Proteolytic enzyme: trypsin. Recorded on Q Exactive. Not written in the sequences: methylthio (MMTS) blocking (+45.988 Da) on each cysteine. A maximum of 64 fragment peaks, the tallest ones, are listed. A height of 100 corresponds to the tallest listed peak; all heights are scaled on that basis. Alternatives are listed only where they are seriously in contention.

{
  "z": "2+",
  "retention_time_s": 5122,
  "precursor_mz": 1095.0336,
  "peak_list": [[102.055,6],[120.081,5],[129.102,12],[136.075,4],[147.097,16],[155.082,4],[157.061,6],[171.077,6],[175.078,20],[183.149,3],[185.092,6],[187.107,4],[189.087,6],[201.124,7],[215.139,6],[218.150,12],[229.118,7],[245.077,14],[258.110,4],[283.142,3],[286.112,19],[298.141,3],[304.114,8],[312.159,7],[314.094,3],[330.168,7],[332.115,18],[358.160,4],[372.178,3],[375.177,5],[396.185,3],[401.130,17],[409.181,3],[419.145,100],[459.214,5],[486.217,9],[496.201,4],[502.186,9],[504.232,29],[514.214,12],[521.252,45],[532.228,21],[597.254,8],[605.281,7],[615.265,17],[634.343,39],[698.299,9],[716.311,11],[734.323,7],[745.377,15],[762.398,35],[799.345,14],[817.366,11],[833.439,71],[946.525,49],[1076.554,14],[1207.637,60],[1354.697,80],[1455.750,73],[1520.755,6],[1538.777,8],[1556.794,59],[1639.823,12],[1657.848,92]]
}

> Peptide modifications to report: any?
No, there is none to report.

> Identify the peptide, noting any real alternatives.
SSEDITTTFNFLAQLTSDAK
ID confidence: firm

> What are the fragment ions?
419.145	b4
1657.848	y15
1354.697	y12
1455.750	y13
833.439	y8
1207.637	y11
1556.794	y14
946.525	y9
521.252	y5
634.343	y6
762.398	y7
504.232	y5-NH3
532.228	b5
615.265	b6-H2O
401.130	b4-H2O
745.377	y7-NH3
1076.554	y10-NH3
245.077	int(ED)
514.214	b5-H2O
129.102	y1-H2O
218.150	y2
1639.823	y15-H2O
817.366	b8-H2O
716.311	b7-H2O
1538.777	y14-H2O
304.114	b3
201.124	y2-NH3
330.168	int(DIT)
229.118	int(DI)
734.323	b7
312.159	int(DIT-H2O)
189.087	int(TS)
102.055	Imm-E
215.139	int(IT)
171.077	int(TS-H2O)
157.061	b2-H2O
120.081	Imm-F
459.214	int(EDIT)
358.160	int(EDI)